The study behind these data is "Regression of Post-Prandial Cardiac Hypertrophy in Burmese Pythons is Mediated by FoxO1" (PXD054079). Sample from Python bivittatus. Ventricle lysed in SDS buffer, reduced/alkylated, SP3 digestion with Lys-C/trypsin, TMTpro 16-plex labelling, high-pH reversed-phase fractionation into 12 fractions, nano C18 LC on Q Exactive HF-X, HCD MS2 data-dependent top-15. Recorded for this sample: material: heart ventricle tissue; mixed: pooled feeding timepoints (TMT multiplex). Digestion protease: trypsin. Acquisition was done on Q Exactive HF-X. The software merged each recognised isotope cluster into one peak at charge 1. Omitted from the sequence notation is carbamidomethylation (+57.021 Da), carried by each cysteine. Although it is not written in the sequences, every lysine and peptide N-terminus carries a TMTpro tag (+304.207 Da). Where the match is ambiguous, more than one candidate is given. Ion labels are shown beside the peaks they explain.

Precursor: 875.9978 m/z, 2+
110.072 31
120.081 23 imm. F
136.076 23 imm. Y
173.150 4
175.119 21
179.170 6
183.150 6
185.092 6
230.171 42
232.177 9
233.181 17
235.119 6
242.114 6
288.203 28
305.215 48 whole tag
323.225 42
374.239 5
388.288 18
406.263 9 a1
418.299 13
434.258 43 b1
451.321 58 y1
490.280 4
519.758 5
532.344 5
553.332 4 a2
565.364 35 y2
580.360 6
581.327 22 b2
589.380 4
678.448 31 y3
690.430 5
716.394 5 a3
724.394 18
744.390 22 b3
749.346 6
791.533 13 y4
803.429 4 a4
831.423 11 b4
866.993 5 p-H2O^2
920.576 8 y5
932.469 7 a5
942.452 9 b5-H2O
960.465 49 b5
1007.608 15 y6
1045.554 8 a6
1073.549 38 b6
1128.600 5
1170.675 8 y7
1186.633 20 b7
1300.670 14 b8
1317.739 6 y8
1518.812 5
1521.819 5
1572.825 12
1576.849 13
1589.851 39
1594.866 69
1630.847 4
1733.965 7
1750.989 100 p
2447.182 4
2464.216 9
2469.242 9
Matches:
1. EFYSEILNK (confident)
Formula: C69[13C]14H129N13[15N]4O23 | Theoretical neutral mass: 1749.9798 Da | Error: +0.7 ppm | Share of listed intensity explained: 56% | Bond coverage: 8 of 8 | Protein match: Large ribosomal subunit protein bL28m (MRPL28, A0A9F2R2M6) | Protein positions: 65-73 | Protein's organism: Python bivittatus | Stretches of unproven order: none